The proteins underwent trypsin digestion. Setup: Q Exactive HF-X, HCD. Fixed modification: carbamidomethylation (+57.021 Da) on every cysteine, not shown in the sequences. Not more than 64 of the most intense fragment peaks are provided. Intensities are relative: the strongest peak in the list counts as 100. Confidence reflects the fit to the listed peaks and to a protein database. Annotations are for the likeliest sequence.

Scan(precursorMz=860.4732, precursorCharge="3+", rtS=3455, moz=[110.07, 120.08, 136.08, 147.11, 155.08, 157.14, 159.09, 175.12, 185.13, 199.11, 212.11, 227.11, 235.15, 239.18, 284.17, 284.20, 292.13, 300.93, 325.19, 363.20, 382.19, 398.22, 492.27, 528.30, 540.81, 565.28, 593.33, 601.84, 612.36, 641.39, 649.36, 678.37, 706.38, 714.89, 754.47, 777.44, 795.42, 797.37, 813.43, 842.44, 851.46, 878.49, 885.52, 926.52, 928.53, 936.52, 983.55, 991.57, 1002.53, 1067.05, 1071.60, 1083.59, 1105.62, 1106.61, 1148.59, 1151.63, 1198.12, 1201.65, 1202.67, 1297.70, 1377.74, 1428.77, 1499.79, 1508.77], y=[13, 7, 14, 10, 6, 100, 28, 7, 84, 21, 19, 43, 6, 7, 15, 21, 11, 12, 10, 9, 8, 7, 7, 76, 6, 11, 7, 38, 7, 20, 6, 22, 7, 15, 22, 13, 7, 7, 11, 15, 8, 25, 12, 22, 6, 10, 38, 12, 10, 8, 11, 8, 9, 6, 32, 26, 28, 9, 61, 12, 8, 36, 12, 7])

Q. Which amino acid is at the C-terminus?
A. Arginine, symbol R.

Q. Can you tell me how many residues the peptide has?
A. It has 23 residues.

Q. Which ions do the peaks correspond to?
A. y(1) +R (175.12), y(3) +ST (363.20), y(4) +W[+15.9949] (565.28), y(5) +L (678.37), y(6) +V (777.44), y(7) +T (878.49), y(8) +L (991.57), y(9) +N (1105.62), y(10) +P (1202.67), y(10)^2+ (601.84), y(12) +PE (1428.77), y(12)^2+ (714.89), y(13) +A (1499.79), b(3) +FLH (398.22), b(5) +TL (612.36), b(7) +SN (813.43), b(8) +L (926.52), b(9) +G (983.55), b(9)^2+ (492.27), b(10)^2+ +P (540.81), b(11) +A (1151.63), b(13) +PE (1377.74), b(16)^2+ +PNL (851.46), y(10)-NH3^2+ (593.33), y(12)-NH3^2+ (706.38), b(7)-H2O (795.42), internal GP (155.08), internal PE-CO (199.11), internal PN (212.11), internal PE (227.11), internal PNL (325.19), Imm-H (110.07), Imm-F (120.08), Imm-W (159.09)

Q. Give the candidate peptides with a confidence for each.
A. FLHTLSNLGPAPEPNLTVLW[+15.9949]STR, good